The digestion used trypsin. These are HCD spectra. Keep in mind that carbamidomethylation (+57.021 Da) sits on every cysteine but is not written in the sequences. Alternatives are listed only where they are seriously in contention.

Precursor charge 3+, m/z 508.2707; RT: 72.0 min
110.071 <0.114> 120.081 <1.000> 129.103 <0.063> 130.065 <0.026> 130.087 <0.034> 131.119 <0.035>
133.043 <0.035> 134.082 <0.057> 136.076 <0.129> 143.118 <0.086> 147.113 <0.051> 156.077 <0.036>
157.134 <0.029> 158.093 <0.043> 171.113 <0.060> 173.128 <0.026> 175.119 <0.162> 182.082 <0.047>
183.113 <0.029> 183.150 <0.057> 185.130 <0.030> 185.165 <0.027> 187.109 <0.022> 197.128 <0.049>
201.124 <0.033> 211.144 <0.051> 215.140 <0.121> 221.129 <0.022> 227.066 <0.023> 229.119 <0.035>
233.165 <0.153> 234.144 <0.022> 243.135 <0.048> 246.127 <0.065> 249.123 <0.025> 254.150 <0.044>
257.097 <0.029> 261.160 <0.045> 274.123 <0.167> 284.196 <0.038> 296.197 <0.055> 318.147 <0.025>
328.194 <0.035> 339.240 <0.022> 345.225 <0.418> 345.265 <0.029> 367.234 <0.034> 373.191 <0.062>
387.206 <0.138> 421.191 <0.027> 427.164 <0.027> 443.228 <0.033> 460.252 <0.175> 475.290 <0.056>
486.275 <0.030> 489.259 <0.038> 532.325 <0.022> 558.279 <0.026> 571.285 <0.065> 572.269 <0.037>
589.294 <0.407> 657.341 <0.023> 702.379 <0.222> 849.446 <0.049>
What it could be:
1) LCLVSTFLEDGIR (confidence 99%)
Modifications: only the fixed ones; Chemical formula: C67H111N17O21S; Share of listed intensity explained: 71%; Residues whose order the peaks leave open: L1-C2, S5-T6, G11-I12
Identified fragments:
y1 175.119
y3 345.225
y4 460.252
y5 589.294
y6 702.379
y7 849.446
b2 274.123
b3 387.206
b4 486.275
y1-NH3 158.093
y3-NH3 328.194
y4-NH3 443.228
y5-H2O 571.285
y5-NH3 572.269
a2 246.127
int GI-CO 143.118
int GI 171.113
int VS 187.109
int LE-CO 215.140
int TF-CO 221.129
int FL-CO 233.165
int LE 243.135
int TF 249.123
int FL 261.160
int CLV 373.191
imm F 120.081
imm C(cam) 133.043